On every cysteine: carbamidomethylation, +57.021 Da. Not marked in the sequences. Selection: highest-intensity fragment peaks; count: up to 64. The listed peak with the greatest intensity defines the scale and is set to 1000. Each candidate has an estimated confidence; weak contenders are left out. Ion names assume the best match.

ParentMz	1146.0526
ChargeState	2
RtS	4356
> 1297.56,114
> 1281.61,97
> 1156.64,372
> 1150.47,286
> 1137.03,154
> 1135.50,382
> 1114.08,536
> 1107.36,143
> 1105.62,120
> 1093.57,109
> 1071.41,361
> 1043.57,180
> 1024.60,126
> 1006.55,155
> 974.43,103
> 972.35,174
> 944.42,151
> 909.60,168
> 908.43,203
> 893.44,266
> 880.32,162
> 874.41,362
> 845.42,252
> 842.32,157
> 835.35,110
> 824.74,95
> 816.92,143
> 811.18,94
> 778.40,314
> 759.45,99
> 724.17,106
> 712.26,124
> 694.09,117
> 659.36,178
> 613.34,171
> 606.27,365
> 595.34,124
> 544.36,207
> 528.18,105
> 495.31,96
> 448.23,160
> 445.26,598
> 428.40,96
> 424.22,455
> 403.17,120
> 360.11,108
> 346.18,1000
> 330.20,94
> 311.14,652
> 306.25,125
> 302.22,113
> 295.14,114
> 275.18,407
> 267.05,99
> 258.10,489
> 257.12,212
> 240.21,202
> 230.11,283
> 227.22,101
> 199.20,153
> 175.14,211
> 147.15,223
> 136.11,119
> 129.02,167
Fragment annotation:
ion	m/z
imm(Y)	136.11
y1	147.15
a2	199.20
b2	227.22
y2-H2O	257.12
y2	275.18
y3	346.18
y4 or b3	445.26
y5	544.36
y6	659.36
b13++	816.92
b6	835.35
y8	845.42
b14++	874.41
a7	944.42
b7	972.35
b8	1135.50
prec-H2O++	1137.03
y11	1156.64
Sequences that fit:
1. LLW[Dioxidation]M[Oxidation]QDHYPLTADDVVAQK [probable]
PTMs: dioxidation on W3 and oxidation on M4
Molecular formula: C102H155N25O33S
Precursor mass error: -1.5 ppm
Share of listed intensity explained: 38%
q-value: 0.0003
Stretches of unproven order: W3-D6, P9-T11, A12-D13

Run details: The sample: organism: Salmonella enterica serovar Typhimurium; material: cells; medium: M9CA medium with glucose. Digestion enzyme: trypsin. Which instrument? Orbitrap Fusion Lumos. Fragment masses are of low resolution, good to about 0.5 m/z.